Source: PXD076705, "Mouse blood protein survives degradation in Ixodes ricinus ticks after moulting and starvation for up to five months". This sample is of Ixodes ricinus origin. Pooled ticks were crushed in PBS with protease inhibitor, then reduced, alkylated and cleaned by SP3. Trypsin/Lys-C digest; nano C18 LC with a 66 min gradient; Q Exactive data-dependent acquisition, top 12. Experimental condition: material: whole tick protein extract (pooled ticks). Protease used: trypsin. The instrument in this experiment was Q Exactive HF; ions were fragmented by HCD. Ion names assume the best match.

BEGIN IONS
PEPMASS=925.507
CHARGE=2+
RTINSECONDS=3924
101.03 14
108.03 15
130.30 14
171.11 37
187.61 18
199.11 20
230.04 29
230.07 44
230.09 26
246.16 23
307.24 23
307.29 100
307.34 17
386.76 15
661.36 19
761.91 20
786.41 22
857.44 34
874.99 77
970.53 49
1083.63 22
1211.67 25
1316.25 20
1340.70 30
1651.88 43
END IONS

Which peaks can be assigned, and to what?
a2 (171.11), b2 (199.11), y2 (246.16), y7 (786.41), y8 (857.44), y16^2+ (874.99), y9 (970.53), y10 (1083.63), y11 (1211.67), y12 (1340.70), y15 (1651.88)

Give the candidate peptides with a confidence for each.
{"TPPTLEQLLAQLSPDAR": 0.99}